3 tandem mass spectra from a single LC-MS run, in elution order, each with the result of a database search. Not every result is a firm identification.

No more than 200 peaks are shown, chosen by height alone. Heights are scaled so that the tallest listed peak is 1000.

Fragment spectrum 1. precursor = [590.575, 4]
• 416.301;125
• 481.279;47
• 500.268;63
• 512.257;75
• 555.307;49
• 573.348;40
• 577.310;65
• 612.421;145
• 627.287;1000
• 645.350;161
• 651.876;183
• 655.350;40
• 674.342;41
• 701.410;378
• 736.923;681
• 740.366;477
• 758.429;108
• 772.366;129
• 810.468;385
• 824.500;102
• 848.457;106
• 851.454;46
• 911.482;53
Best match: RGGSPGDLFAVIEVIPDPVLKR and an aluminium ion in place of three protons (+23.958 Da), position not fixed by the fragments, probability 0.40
Matched peaks: 416.301 y3+, 612.421 y5+, 848.457 y7+, 481.279 y8++, 651.876 y11++, 701.410 y12++, 736.923 y13++, 810.468 y14++, 512.257 b6+, 627.287 b7+, 740.366 b8+, 577.310 b12-NH3++

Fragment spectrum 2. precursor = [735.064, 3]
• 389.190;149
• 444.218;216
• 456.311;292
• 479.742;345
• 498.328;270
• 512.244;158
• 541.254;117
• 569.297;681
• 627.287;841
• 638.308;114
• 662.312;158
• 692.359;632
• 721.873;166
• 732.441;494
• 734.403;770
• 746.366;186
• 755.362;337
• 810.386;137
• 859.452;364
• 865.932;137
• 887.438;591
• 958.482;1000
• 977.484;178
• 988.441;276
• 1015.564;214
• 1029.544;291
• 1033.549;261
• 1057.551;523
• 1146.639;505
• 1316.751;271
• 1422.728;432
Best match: RGGSPGDLFAVIEVIPDPVLK with an aluminium ion in place of three protons (+23.958 Da) (unlocalised), probability 0.40
Matched peaks: 456.311 y4+, 692.359 y6+, 1033.549 y9+, 1146.639 y10+, 1316.751 y12+, 627.287 b7+, 887.438 b9+, 444.218 b9++, 958.482 b10+, 479.742 b10++, 1057.551 b11+, 1015.564 y9-H2O+, 865.932 b17-NH3++, 1029.544 a11+

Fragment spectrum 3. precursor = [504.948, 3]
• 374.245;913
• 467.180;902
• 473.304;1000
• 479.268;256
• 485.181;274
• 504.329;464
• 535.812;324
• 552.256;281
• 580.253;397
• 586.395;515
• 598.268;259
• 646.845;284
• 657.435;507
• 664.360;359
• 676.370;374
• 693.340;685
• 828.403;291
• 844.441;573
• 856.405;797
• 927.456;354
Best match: ALEEILYALVVQK with an aluminium ion in place of three protons (+23.958 Da) (unlocalised), probability 0.90
Matched peaks: 374.245 y3+, 473.304 y4+, 586.395 y5+, 657.435 y6+, 467.180 b4+, 580.253 b5+, 693.340 b6+, 856.405 b7+, 927.456 b8+

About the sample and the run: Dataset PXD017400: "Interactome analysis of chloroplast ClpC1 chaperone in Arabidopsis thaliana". Derived from Arabidopsis thaliana. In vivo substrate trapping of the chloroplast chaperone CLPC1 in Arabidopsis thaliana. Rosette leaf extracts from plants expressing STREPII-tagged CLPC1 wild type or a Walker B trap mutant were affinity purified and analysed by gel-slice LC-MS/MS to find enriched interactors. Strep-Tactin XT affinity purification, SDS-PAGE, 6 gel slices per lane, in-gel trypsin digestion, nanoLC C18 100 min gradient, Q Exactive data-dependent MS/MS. The sample: material: rosette leaf, StrepTactin affinity eluate. Proteins were proteolysed with trypsin. MS used: Q Exactive.